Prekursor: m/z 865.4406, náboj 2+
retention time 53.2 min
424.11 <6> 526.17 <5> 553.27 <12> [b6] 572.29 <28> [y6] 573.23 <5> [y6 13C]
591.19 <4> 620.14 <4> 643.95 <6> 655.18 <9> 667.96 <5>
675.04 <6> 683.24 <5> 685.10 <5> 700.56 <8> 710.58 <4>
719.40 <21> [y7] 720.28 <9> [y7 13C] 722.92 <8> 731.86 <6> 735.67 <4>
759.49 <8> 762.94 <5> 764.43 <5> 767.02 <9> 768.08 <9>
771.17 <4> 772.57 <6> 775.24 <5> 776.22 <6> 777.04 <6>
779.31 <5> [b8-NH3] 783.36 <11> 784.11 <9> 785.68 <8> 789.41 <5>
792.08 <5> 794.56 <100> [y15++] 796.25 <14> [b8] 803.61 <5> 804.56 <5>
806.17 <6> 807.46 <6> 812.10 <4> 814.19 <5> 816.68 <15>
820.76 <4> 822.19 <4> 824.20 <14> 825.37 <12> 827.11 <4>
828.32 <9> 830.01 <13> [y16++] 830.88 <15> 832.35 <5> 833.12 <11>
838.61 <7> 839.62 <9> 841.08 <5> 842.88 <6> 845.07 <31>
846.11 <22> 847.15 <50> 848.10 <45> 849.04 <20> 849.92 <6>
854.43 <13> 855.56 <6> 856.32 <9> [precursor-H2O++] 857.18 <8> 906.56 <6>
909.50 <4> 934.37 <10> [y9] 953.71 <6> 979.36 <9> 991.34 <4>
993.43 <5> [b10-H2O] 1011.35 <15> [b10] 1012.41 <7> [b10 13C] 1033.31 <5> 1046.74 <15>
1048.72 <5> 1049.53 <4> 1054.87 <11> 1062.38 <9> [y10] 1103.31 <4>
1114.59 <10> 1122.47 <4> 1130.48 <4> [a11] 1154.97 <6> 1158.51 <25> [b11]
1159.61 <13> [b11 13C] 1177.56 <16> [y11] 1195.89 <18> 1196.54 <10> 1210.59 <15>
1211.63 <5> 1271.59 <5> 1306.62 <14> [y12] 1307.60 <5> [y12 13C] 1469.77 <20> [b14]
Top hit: AAPAIEDQSQFPTLGGK [very high, 99%]
PTMs: none | Calculated monoisotopic mass: 1728.8683 Da | Precursor error: -0.9 ppm | Share of listed intensity explained: 34% | Bond coverage: 9 of 16 | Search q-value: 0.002 | Measured neutral mass: 1728.867 Da | Peptide ends: one end was not made by the enzyme | Stretches of unproven order: P3-I5, S9-Q10, P12-L14, G15-K17

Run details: Proteins were proteolysed with trypsin. Fragmentation method: CID. Fragment tolerance: 0.5 m/z.